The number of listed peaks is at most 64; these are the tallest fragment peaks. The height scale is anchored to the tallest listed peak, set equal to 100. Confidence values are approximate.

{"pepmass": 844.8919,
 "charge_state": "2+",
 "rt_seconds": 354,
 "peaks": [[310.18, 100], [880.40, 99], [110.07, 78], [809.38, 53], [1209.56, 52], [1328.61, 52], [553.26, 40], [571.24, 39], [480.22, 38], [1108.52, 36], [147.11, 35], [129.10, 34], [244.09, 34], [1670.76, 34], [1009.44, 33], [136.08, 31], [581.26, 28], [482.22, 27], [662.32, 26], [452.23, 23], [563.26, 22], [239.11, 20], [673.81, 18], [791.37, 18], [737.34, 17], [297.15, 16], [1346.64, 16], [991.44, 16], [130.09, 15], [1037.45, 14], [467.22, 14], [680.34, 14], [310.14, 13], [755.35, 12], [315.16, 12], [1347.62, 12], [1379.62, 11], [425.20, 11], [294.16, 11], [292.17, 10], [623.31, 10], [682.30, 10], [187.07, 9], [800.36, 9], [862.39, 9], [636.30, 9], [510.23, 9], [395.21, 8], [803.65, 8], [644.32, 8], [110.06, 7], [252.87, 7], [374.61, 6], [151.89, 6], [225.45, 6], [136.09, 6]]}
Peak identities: 110.07 is immonium H; 129.10 is y1-H2O; 130.09 is y1-NH3; 136.08 is immonium Y; 147.11 is y1; 187.07 is b2; 239.11 is int. HT; 244.09 is b3; 292.17 is y2-H2O; 294.16 is int. GVH; 310.18 is y2; 395.21 is int. GVHT; 425.20 is y3; 452.23 is a5; 467.22 is int. HTVE; 480.22 is b5; 482.22 is y4; 553.26 is y5; 563.26 is b6-H2O; 581.26 is b6; 662.32 is b7-H2O; 673.81 is y12^2; 680.34 is b7; 682.30 is y6; 791.37 is b8-H2O; 800.36 is y15-H2O^2; 809.38 is b8; 862.39 is y8-H2O; 880.40 is y8; 991.44 is y9-H2O; 1009.44 is y9; 1108.52 is y10; 1209.56 is y11; 1328.61 is y12-H2O; 1346.64 is y12; 1379.62 is b14
Assignment: ADGVHTVEPTEAGDYK (secure, 99%)
Molecular formula: C72H109N19O28 | Calculated monoisotopic mass: 1687.7689 Da | Order not fixed by the main ion series: A1-D2, P9-T10

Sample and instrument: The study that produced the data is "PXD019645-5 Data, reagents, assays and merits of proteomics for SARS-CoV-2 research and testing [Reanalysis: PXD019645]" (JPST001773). For digestion, trypsin was used. Instrument = Orbitrap Fusion Lumos.